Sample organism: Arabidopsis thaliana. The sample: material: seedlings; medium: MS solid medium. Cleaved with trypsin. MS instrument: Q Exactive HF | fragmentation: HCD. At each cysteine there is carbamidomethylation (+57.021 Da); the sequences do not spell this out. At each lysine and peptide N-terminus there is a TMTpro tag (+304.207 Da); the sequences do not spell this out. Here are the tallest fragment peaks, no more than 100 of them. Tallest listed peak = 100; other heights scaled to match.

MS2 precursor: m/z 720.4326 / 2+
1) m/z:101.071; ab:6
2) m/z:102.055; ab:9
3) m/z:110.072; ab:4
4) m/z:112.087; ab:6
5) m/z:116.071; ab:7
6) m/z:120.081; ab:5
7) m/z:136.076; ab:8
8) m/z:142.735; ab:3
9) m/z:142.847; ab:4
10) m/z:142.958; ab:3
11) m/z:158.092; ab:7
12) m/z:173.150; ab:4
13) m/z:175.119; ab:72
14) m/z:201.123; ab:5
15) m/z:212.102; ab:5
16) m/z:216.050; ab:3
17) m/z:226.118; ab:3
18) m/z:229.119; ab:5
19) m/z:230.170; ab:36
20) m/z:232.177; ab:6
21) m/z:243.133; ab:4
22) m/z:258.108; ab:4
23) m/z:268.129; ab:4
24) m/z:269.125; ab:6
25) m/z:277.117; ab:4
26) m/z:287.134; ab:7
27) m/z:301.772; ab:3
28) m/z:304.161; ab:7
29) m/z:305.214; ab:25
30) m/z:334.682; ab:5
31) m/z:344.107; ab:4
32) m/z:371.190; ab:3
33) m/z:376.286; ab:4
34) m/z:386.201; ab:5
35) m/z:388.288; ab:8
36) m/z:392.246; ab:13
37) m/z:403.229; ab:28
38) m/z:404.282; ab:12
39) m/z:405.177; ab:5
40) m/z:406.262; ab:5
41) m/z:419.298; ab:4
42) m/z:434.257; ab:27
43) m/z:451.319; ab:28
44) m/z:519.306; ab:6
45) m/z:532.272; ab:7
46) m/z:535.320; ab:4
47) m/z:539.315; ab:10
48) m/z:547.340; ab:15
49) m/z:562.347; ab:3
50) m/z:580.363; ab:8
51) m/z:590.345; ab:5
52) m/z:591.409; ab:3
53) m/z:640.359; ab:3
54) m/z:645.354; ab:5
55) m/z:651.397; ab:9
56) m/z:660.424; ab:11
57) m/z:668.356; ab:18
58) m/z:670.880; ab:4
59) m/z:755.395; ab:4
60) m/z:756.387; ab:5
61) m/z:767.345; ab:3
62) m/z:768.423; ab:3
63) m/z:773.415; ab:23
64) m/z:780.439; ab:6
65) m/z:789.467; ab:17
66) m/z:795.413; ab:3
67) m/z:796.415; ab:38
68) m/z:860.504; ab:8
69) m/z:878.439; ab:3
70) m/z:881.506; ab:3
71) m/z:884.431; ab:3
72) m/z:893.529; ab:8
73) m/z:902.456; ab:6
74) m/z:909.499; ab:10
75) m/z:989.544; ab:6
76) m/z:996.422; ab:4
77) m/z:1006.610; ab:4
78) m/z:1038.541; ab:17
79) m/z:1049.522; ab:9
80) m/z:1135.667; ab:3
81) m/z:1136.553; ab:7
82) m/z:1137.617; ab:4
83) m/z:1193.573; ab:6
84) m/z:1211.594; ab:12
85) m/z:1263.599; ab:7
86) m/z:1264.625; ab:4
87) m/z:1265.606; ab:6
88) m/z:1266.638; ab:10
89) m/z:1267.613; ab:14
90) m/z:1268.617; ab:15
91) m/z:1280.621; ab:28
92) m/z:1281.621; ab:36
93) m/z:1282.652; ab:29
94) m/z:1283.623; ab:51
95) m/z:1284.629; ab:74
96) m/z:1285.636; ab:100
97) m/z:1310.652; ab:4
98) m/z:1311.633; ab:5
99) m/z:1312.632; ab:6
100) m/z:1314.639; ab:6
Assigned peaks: 451.319 = y1, 580.363 = y2, 651.397 = y3, 780.439 = y4, 893.529 = y5, 1006.610 = y6, 434.257 = b1, 547.340 = b2, 660.424 = b3, 789.467 = b4, 860.504 = b5, 989.544 = b6, 562.347 = y2-H2O, 406.262 = a1, 102.055 = immonium E, 305.214 = intact tag
Suggested sequence: EILEAEK
Reliability: 0.90
Mods: only the fixed ones | Formula: C52[13C]14H112N10[15N]4O20 | Precursor error: -1.5 ppm | Explained intensity: 17% | Bond coverage: 6 of 6
Likely co-fragmented peptide: SFEQIEVER (2+, m/z 720.89): 175.119 = y1, 304.161 = y2, 403.229 = y3, 532.272 = y4, 539.315 = b2, 645.354 = y5, 668.356 = b3, 773.415 = y6, 796.415 = b4, 902.456 = y7, 909.499 = b5, 1038.541 = b6, 1049.522 = y8, 1137.617 = b7